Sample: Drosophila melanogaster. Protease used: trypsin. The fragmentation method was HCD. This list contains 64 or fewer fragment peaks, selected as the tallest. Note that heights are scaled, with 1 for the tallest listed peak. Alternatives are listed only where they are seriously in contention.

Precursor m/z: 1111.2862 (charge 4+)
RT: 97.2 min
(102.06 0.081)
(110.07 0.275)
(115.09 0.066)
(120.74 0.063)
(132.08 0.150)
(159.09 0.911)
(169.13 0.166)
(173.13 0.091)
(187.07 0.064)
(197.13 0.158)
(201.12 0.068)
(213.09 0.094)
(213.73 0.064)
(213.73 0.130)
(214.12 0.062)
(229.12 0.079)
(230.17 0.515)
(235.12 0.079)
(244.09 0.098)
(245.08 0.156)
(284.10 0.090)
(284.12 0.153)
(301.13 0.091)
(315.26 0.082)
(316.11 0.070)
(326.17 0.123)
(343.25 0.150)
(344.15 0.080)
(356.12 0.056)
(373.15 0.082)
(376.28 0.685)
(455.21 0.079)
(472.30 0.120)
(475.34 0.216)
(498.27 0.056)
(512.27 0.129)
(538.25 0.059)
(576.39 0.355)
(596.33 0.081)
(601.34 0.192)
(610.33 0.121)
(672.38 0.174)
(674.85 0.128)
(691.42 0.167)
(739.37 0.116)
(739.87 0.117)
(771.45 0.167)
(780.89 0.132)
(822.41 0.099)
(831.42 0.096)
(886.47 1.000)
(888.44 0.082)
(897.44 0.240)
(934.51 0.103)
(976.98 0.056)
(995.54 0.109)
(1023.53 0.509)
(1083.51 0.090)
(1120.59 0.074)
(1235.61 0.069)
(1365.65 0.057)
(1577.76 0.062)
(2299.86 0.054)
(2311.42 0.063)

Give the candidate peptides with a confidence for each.
[+229.1629]-IEEAVDHPVEETTNWADEVAAETVGGVEDWNEDTVK[+229.1629]
Assignment confidence: very high
Next best: nothing close

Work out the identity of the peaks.
102.06: Imm-E
110.07: Imm-H
159.09: Imm-W
169.13: internal PV-CO
173.13: internal TV-CO
187.07: internal AD
197.13: internal PV
201.12: internal TV
214.12: internal VGG
229.12: internal VE
230.17: tag ion
235.12: internal HP
244.09: internal NE
245.08: internal DE
301.13: internal NW
315.26: a1
316.11: internal ADE
326.17: internal PVE
343.25: b1
344.15: internal DEV
373.15: internal WAD
376.28: y1
455.21: internal PVEE
472.30: b2
475.34: y2
512.27: b7^2
576.39: y3
601.34: b3
610.33: b9^2
672.38: b4
674.85: b10^2
691.42: y4
739.37: b11^2
739.87: b11^2 isotope
771.45: b5
780.89: b12-H2O^2
831.42: b13-H2O^2
886.47: b6
888.44: b14-H2O^2
897.44: b14^2
934.51: y6
995.54: a7
1023.53: b7
1083.51: b17^2
1120.59: b8
1235.61: y8
1577.76: y12

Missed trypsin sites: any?
None were missed.

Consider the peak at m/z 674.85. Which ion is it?
The ion b10^2 accounts for m/z 674.85: the first 10 residues (IEEAVDHPVE), charge 2+.

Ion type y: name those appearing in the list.
y1, y2, y3, y4, y6, y8 and y12.

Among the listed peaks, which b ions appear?
b1, b2, b3, b4, b5, b6, b7, b8, b9, b10, b11, b14 and b17.